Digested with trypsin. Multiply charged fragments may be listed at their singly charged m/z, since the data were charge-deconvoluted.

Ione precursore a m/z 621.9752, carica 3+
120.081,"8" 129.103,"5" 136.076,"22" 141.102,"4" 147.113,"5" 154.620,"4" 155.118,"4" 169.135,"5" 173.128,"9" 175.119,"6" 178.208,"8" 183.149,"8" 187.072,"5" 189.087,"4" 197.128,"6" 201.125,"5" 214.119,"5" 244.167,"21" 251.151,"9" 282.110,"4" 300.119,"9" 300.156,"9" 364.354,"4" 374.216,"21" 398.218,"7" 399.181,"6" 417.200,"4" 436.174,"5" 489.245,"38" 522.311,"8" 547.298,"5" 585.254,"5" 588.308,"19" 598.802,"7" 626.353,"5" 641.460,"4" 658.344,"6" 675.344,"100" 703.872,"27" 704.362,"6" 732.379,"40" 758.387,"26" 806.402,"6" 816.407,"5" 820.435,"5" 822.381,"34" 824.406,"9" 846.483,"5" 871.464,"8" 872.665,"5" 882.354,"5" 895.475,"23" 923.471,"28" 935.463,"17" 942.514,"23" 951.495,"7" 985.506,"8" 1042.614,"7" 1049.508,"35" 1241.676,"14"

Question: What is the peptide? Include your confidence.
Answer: ESTVGEIVNLM[+15.9949]SVDAQR, probability 99%

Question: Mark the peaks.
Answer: 173.128 -> internal-TV-CO, 175.119 -> y1, 187.072 -> internal-GE, 189.087 -> a2, 201.125 -> internal-TV, 214.119 -> internal-VN, 300.119 -> b3-H2O, 300.156 -> internal-GEI, 374.216 -> y3, 417.200 -> b4, 489.245 -> y4, 585.254 -> b6-H2O, 588.308 -> y5, 675.344 -> y6, 758.387 -> y7-CH4SO, 822.381 -> y7, 871.464 -> y8-CH4SO, 935.463 -> y8, 985.506 -> y9-CH4SO, 1049.508 -> y9

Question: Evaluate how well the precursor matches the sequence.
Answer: The calculated value is m/z 621.9754, and the resulting error is -0.3 ppm.

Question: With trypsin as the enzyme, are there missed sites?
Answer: None were missed.

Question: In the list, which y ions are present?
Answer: y1, y3, y4, y5, y6, y7, y8 and y9.

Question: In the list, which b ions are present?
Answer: b4.